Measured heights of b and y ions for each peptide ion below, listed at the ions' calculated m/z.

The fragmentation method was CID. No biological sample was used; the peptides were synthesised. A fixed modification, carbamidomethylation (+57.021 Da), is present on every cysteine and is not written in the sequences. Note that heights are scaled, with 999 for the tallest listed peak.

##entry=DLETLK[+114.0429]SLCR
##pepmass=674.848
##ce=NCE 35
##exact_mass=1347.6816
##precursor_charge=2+
m/z	intensidade	atribuição
535.266	999	y4
617.335	869	y9++
777.404	739	y5
991.535	350	y7
335.150	340	y2
814.430	310	b6
572.293	290	b5
496.271	240	y7++
890.488	240	y6
560.793	230	y8++
448.234	180	y3
1014.547	150	b8
459.209	140	b4
358.161	130	b3
1174.577	130	b9
587.792	100	b9++
229.118	90	b2
389.205	80	y5++
445.747	70	y6++
901.463	60	b7
1120.578	50	y8
407.719	30	b6++
451.235	30	b7++
507.777	30	b8++
$$$$

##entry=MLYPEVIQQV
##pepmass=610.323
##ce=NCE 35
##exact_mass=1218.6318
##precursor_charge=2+
m/z	intensidade	atribuição
733.359	999	b6
487.287	781	y4
846.443	615	b7
812.451	538	y7
408.195	397	b3
974.502	333	b8
374.203	256	y3
246.145	218	y2
586.356	179	y5
975.515	154	y8
245.132	103	b2
1102.560	103	b9
634.291	90	b5
505.248	26	b4
715.398	26	y6
$$$$

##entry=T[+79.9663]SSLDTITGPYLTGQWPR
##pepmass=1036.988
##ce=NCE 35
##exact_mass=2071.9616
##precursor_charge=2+
m/z	intensidade	atribuição
1275.648	999	y11
1174.600	969	y10
1117.579	539	y9
744.379	390	y6
643.331	330	y5
859.449	310	y15++
857.463	210	y7
1388.732	190	y12
458.251	170	y3
745.394	170	y13++
902.965	170	y16++
1489.780	90	y13
586.310	80	y4
1020.526	80	y8
956.397	70	b9
587.804	60	y10++
798.328	60	b7
899.376	60	b8
1329.597	50	b12
1604.807	50	y14
694.870	40	y12++
946.481	40	y17++
1430.645	40	b13
1615.725	40	b15
1801.804	40	b16
469.169	30	b4
638.328	30	y11++
685.244	30	b6
584.196	20	b5
1216.513	20	b11
356.085	10	b3
559.293	10	y9++
1053.450	10	b10
1717.891	10	y15
$$$$

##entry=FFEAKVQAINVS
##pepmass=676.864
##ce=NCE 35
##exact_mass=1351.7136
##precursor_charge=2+
m/z	intensidade	atribuição
624.343	999	b11++
1034.567	509	b9
623.319	430	b5
574.809	320	b10++
850.446	180	b7
921.483	110	b8
319.161	100	y3
1148.610	90	b10
631.341	80	y6
722.387	80	b6
503.282	70	y5
517.787	60	b9++
1058.584	60	y10
495.224	50	b4
929.541	50	y9
424.187	40	b3
432.245	40	y4
858.504	40	y8
295.144	30	b2
425.727	30	b7++
529.796	30	y10++
603.330	30	y11++
730.409	30	y7
461.245	20	b8++
361.697	10	b6++
429.756	10	y8++
465.274	10	y9++
$$$$

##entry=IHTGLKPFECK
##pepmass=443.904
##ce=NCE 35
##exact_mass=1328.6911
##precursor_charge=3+
m/z	intensidade	atribuição
540.281	999	y9++
340.657	500	y5++
251.150	425	b2
489.758	225	y8++
680.307	225	y5
608.811	175	y10++
307.143	150	y2
512.285	100	b9++
522.303	100	b5
592.300	100	b10++
650.398	75	b6
352.198	50	b3
583.254	50	y4
$$$$

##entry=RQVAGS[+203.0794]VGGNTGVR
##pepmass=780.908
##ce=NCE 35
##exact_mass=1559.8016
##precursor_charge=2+
m/z	intensidade	atribuição
1404.708	999	y13
759.411	899	y8
1386.697	569	b13
1276.649	320	y12
660.342	240	y7
1177.581	170	y11
603.321	150	y6
1106.544	140	y10
384.235	130	b3
693.852	130	b13++
901.474	130	b7
432.257	120	y4
1129.560	110	b10
702.857	100	y13++
285.167	90	b2
1015.517	80	b9
331.209	70	y3
525.265	70	y9++
512.294	60	b5
1049.522	60	y9
455.272	50	b4
546.299	50	y5
589.294	50	y11++
615.807	50	b11++
802.405	50	b6
958.495	50	b8
1287.629	40	b12
380.209	30	y8++
638.828	30	y12++
644.318	30	b12++
553.775	20	y10++
1230.607	20	b11
274.187	10	y2
$$$$

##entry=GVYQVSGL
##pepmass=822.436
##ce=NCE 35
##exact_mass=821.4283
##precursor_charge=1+
m/z	intensidade	atribuição
547.287	999	b5
634.320	719	b6
691.341	559	b7
666.346	320	y6
448.219	160	b4
503.282	160	y5
320.160	50	b3
375.224	50	y4
276.155	20	y3
$$$$

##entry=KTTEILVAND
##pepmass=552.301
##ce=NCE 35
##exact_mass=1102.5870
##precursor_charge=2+
m/z	intensidade	atribuição
785.477	999	b7
319.125	370	y3
686.408	310	b6
573.324	250	b5
856.514	240	b8
531.277	200	y5
418.193	170	y4
485.782	130	b9++
248.088	110	y2
428.761	80	b8++
460.240	50	b4
644.361	40	y6
393.242	30	b7++
970.557	30	b9
230.150	10	b2
$$$$

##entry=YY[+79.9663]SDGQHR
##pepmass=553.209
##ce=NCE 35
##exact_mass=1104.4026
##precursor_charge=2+
m/z	intensidade	atribuição
699.317	999	y6
407.100	729	b2
497.258	569	y4
471.677	290	y7++
609.159	270	b4
612.285	210	y5
931.298	160	b7
494.132	140	b3
312.178	110	y2
175.119	100	y1
942.347	60	y7
466.153	40	b7++
350.162	30	y6++
440.236	30	y3
666.181	30	b5
794.239	30	b6
306.646	10	y5++
$$$$

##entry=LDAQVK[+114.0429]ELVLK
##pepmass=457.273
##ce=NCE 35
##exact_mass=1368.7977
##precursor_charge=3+
m/z	intensidade	atribuição
571.351	999	y9++
628.864	470	y10++
422.269	460	y6++
527.282	270	b5
601.392	270	y5
472.349	210	y4
359.265	180	y3
229.118	160	b2
260.197	160	y2
471.803	110	y7++
385.214	90	b6++
428.214	90	b4
555.811	60	b9++
506.277	50	b8++
147.113	40	y1
535.832	40	y8++
300.155	30	b3
612.353	30	b10++
843.530	30	y6
449.735	20	b7++
898.463	20	b7
942.598	20	y7
1110.615	10	b9
$$$$

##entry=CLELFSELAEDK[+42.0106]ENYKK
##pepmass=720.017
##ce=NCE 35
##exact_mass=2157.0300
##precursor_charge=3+
m/z	intensidade	atribuição
942.965	999	y15++
821.902	330	y13++
878.444	260	y14++
748.367	160	y12++
879.392	140	b7
403.165	80	b3
640.330	60	y10++
704.851	60	y11++
274.122	50	b2
663.317	50	b5
999.507	50	y16++
516.249	40	b4
426.235	30	y6++
750.349	30	b6
851.462	30	y6
992.476	30	b8
483.748	20	y7++
548.269	20	y8++
583.788	20	y9++
681.357	10	y5
739.348	10	b12++
860.890	10	b14++
966.489	10	y7
1006.469	10	b16++
1095.532	10	y8
$$$$